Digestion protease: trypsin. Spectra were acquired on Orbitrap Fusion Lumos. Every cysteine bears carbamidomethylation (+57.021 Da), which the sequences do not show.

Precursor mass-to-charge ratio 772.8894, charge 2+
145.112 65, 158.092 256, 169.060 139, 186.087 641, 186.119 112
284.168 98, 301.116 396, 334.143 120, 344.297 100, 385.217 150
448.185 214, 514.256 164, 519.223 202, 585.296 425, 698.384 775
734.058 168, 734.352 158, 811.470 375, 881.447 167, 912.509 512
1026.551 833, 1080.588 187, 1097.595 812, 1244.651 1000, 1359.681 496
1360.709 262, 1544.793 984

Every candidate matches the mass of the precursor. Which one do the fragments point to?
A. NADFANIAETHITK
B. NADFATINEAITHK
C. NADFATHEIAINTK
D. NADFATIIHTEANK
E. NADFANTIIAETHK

Option E: NADFANTIIAETHK. Count the b and y ions that match: 9 for A, 11 for B, 8 for C, 8 for D and 15 for E.

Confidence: 99%
Ions assigned:
ion	m/z
y11	1244.651
y9	1026.551
y10	1097.595
y6	698.384
b2	186.087
y8	912.509
y12	1359.681
y5	585.296
b3	301.116
y7	811.470
a2	158.092
b4	448.185
b5	519.223
y10-NH3	1080.588
y4	514.256
y3	385.217
b2-NH3	169.060
y2	284.168